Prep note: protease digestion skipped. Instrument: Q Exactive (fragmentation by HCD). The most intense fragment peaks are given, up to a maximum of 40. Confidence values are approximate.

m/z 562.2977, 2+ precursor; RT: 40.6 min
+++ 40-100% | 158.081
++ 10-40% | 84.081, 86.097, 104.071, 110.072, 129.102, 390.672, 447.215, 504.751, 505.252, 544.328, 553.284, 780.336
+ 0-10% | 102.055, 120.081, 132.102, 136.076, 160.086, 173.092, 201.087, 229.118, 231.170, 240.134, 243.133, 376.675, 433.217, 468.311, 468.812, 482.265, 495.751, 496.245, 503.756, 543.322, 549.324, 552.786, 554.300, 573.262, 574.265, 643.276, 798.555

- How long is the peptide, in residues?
  Residues: 9.

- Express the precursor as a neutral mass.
  Result 1122.581 Da; calc: (m/z − 1.00728) × 2.

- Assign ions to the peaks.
  86.097 -> immonium L/I | 102.055 -> immonium E | 110.072 -> immonium H | 231.170 -> y2 | 390.672 -> b6(2+) | 447.215 -> b7(2+) | 503.756 -> b8(2+) | 643.276 -> b5 | 780.336 -> b6

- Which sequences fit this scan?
  RENENHLLV (0.98)

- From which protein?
  Cyclin-dependent kinase 11A (CDK11A, Q9UQ88), residues 351 to 359; the same sequence is also encoded elsewhere (other genes: 1).

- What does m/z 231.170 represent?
  That's y2 at m/z 231.170, in other words the last 2 residues (LV), charge 1+.